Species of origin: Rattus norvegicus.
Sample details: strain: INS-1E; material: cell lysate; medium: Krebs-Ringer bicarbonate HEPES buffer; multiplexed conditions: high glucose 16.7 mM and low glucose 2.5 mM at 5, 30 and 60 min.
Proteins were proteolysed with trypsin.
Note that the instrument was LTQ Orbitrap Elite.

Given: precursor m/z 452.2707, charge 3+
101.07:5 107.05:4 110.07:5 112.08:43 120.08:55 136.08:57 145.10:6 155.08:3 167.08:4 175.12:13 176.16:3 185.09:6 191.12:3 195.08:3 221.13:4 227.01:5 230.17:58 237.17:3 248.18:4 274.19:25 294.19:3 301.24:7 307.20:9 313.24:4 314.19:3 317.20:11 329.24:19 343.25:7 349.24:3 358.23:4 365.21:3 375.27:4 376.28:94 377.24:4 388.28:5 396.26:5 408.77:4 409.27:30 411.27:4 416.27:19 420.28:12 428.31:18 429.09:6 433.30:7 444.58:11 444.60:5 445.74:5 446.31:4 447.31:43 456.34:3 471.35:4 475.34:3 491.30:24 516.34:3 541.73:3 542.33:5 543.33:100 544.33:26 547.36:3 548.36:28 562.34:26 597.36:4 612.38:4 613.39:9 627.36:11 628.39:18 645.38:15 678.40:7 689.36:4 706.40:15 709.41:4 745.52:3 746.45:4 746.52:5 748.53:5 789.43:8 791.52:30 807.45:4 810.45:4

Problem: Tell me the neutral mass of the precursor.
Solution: The neutral mass is 1353.790 Da, from (m/z − 1.00728) × 3.

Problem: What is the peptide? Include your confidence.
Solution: [TMT6plex]-VVDYTTAK[TMT6plex]
ID confidence: almost certain

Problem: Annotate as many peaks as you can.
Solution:
y1 376.28
y2 447.31
y3 548.36
b1 329.24
b2 428.31
b3 543.33
b4 706.40
b5 807.45
b5-H2O 789.43
a1 301.24
a4 678.40
immonium Y 136.08
cleaved tag 230.17

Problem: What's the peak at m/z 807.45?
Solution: At m/z 807.45 the ion is b5, which denotes the first 5 residues (VVDYT), charge 1+.

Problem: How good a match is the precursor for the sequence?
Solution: The calculated value is m/z 452.2709, and the resulting error is -0.5 ppm.

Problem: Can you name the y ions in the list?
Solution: y1, y2 and y3.

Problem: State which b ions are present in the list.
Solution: b1, b2, b3, b4 and b5.